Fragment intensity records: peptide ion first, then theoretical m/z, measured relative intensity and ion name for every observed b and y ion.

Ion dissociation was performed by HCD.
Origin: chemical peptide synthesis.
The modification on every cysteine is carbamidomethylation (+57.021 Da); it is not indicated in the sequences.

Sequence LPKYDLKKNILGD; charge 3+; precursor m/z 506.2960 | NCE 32
<peaks>
134.045 [34] <y1+>
191.066 [51] <y2+>
211.144 [13] <b2+>
304.150 [9] <y3+>
339.239 [7] <b3+>
394.237 [7] <y7++>
450.779 [54] <y8++>
493.805 [2] <b8++>
502.302 [8] <b4+>
508.293 [2] <y9++>
531.277 [2] <y5+>
550.827 [28] <b9++>
589.824 [15] <y10++>
607.369 [69] <b10++>
617.329 [38] <b5+>
653.872 [32] <y11++>
659.372 [15] <y6+>
663.911 [12] <b11++>
692.422 [3] <b12++>
702.398 [100] <y12++>
730.413 [4] <b6+>
787.467 [8] <y7+>
858.508 [2] <b7+>
900.551 [5] <y8+>
1015.578 [4] <y9+>
1100.646 [4] <b9+>
1178.642 [12] <y10+>
</peaks>

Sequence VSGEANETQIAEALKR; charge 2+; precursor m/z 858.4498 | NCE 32
<peaks>
175.119 [40] <y1+>
187.108 [13] <b2+>
244.129 [7] <b3+>
303.214 [17] <y2+>
373.172 [9] <b4+>
416.298 [13] <y3+>
487.335 [31] <y4+>
515.306 [4] <y9++>
558.252 [5] <b6+>
616.378 [27] <y5+>
636.849 [12] <y11++>
672.367 [21] <y12++>
687.294 [8] <b7+>
687.415 [79] <y6+>
736.889 [6] <y13++>
765.400 [19] <y14++>
800.499 [47] <y7+>
808.916 [32] <y15++>
928.557 [54] <y8+>
1029.605 [100] <y9+>
1158.648 [44] <y10+>
1272.691 [68] <y11+>
1343.728 [44] <y12+>
1472.770 [4] <y13+>
1529.792 [7] <y14+>
1616.824 [4] <y15+>
</peaks>

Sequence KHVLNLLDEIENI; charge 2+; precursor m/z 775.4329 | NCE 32
<peaks>
132.102 [22] <y1+>
246.145 [82] <y2+>
266.161 [19] <b2+>
353.224 [4] <b6++>
365.230 [30] <b3+>
375.187 [15] <y3+>
409.766 [5] <b7++>
467.279 [45] <b8++>
478.314 [28] <b4+>
488.271 [3] <y4+>
531.801 [100] <b9++>
588.343 [27] <b10++>
592.357 [14] <b5+>
652.864 [30] <b11++>
705.441 [32] <b6+>
709.886 [6] <b12++>
818.525 [38] <b7+>
933.552 [34] <b8+>
1062.594 [94] <b9+>
1175.678 [39] <b10+>
1304.721 [25] <b11+>
1418.764 [1] <b12+>
</peaks>

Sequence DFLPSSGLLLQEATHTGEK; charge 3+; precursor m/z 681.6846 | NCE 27
<peaks>
263.103 [41] <b2+>
333.177 [1] <y3+>
376.187 [7] <b3+>
434.225 [2] <y4+>
672.331 [1] <y6+>
698.875 [1] <y13++>
742.391 [3] <y14++>
743.368 [2] <y7+>
785.907 [5] <y15++>
834.434 [100] <y16++>
872.411 [2] <y8+>
890.976 [12] <y17++>
1000.469 [3] <y9+>
1113.553 [3] <y10+>
1226.638 [2] <y11+>
</peaks>

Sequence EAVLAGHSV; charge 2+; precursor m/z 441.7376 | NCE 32
<peaks>
118.086 [4] <y1+>
201.087 [71] <b2+>
205.118 [5] <y2+>
292.164 [7] <y6++>
300.155 [15] <b3+>
342.177 [43] <y3+>
399.199 [42] <y4+>
470.236 [100] <y5+>
583.320 [73] <y6+>
682.388 [18] <y7+>
753.425 [3] <y8+>
</peaks>

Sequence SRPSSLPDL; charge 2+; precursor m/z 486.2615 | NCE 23
<peaks>
132.102 [7] <y1+>
244.140 [4] <b2+>
247.129 [1] <y2+>
314.674 [2] <b6++>
344.182 [69] <y3+>
363.201 [7] <b7++>
420.714 [4] <b8++>
457.266 [2] <y4+>
515.257 [4] <b5+>
628.341 [100] <b6+>
728.383 [4] <y7+>
840.421 [22] <b8+>
</peaks>

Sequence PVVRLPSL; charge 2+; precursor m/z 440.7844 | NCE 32
<peaks>
132.102 [8] <y1+>
197.128 [16] <b2+>
219.134 [2] <y2+>
226.653 [3] <b4++>
283.195 [9] <b5++>
316.187 [13] <y3+>
331.721 [3] <b6++>
375.237 [5] <b7++>
429.271 [2] <y4+>
452.298 [9] <b4+>
565.382 [13] <b5+>
585.372 [10] <y5+>
684.440 [100] <y6+>
749.467 [8] <b7+>
783.509 [74] <y7+>
</peaks>

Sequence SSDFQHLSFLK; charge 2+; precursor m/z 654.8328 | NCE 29
<peaks>
147.113 [100] <y1+>
175.071 [18] <b2+>
260.197 [29] <y2+>
290.098 [46] <b3+>
372.724 [3] <y6++>
407.265 [15] <y3+>
437.167 [13] <b4+>
494.297 [47] <y4+>
510.287 [41] <y8++>
565.225 [4] <b5+>
567.801 [41] <y9++>
607.381 [39] <y5+>
611.317 [35] <y10++>
702.284 [25] <b6+>
744.440 [78] <y6+>
815.368 [38] <b7+>
872.499 [34] <y7+>
902.400 [20] <b8+>
1019.567 [22] <y8+>
1049.469 [28] <b9+>
1134.594 [29] <y9+>
1162.553 [31] <b10+>
</peaks>

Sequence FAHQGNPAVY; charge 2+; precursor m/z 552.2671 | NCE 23
<peaks>
182.081 [25] <y1+>
281.150 [25] <y2+>
328.151 [1] <b6++>
376.677 [22] <b7++>
412.196 [100] <b8++>
449.239 [7] <y4+>
461.730 [57] <b9++>
484.230 [1] <b4+>
655.295 [14] <b6+>
823.385 [49] <b8+>
922.453 [18] <b9+>
</peaks>

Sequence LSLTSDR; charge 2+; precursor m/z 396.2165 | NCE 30
<peaks>
175.119 [30] <y1+>
201.123 [26] <b2+>
290.146 [3] <y2+>
296.158 [1] <y5++>
377.178 [21] <y3+>
478.226 [74] <y4+>
591.310 [80] <y5+>
678.342 [100] <y6+>
</peaks>

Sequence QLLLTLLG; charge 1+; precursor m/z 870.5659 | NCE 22
<peaks>
242.150 [8] <b2+>
302.207 [1] <y3+>
355.234 [23] <b3+>
403.255 [3] <y4+>
468.318 [28] <b4+>
516.339 [8] <y5+>
569.366 [45] <b5+>
629.423 [6] <y6+>
682.450 [100] <b6+>
795.534 [83] <b7+>
</peaks>